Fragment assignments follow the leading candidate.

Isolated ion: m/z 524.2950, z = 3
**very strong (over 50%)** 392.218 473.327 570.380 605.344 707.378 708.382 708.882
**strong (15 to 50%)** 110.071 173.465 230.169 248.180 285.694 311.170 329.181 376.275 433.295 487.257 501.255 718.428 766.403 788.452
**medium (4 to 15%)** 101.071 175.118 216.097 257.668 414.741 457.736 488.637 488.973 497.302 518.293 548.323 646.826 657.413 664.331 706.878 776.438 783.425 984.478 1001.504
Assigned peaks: 376.275 is y1 | 473.327 is y2 | 570.380 is y3 | 285.694 is y3^2 | 657.413 is y4 | 788.452 is y5 | 257.668 is b2^2 | 783.425 is b5 | 392.218 is b5^2 | 457.736 is b6^2 | 1001.504 is b7 | 501.255 is b7^2 | 497.302 is b2-NH3 | 766.403 is b5-NH3 | 984.478 is b7-NH3 | 518.293 is parent-H2O^3 | 101.071 is imm(Q) | 230.169 is intact tag
Possible sequences:
1. (+229.16)-QRPGDMSPPK(+229.16) [secure]
PTMs: a TMT 6/10/11-plex tag on the N-terminus and a TMT 6/10/11-plex tag on K10
Molecular formula: C62[13C]8H117N17[15N]2O19S
Precursor error: -4.5 ppm
Bond coverage: 6 of 9
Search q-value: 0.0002
Protein match: Protein kinase domain-containing protein (CTHT_0023500, G0S4T9)
Location: 325-334
Species: Chaetomium thermophilum
Neutral mass: 1569.863 Da
Stretches of unproven order: Q1-R2, P3-D5

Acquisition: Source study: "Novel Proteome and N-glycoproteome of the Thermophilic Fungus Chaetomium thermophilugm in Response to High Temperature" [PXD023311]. The sample comes from Thermochaetoides thermophila. Recorded for this sample: strain: CGMCC 3.17990; material: mycelium; medium: CCM medium; time: 3 days growth; temperature: 30, 50 and 55 °C mixed in one TMT set; fraction: 9. Protein digestion was performed with trypsin. Fragmentation by HCD; spectra measured on Q Exactive Plus.